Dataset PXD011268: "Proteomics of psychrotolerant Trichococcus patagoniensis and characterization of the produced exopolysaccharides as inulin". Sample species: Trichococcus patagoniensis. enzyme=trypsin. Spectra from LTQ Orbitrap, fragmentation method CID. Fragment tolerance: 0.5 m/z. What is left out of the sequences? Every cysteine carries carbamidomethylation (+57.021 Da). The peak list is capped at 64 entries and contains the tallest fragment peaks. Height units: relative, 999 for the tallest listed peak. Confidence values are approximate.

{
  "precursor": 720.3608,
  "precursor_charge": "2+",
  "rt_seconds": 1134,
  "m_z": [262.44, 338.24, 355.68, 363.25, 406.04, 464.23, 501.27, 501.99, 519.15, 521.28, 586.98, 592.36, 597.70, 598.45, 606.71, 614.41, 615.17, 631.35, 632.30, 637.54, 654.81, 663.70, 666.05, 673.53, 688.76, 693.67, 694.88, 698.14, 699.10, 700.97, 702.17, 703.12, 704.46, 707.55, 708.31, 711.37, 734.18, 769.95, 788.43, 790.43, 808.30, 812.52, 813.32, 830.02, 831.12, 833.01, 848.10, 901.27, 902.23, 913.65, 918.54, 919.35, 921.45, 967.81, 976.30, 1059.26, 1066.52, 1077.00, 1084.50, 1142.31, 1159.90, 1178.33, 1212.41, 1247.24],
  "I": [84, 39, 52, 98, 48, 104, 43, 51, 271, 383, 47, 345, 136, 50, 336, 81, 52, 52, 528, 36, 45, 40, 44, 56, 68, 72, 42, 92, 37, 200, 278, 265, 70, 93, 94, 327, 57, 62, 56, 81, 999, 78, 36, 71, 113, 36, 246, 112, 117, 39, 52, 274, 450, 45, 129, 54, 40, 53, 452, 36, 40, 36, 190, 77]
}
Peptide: INQYISEAGTTSR
How sure: very high, 99%
PTMs: none; Elemental formula: C60H98N18O23; Calculated monoisotopic mass: 1438.7052 Da; Explained intensity: 64%; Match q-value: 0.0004; Protein: Pseudouridine synthase (C8U37_11830, A0A2T5IEI8); Taxon: Trichococcus patagoniensis; Residues whose order the peaks leave open: I1-N2, S6-E7, T11-R13
Marked peaks: 808.30 y8+, 632.30 b5+, 1084.50 y10+, 921.45 y9+, 521.28 y5+, 592.36 y6+, 606.71 y11++, 711.37 prec-H2O++, 702.17 b6-NH3+, 919.35 b8+, 519.15 b4+, 1212.41 y11+, 976.30 b9+, 901.27 b8-H2O+, 464.23 y4+, 363.25 y3+, 614.41 b5-H2O+, 790.43 y8-H2O+, 501.27 b4-H2O+, 1066.52 y10-H2O+, 338.24 b3-H2O+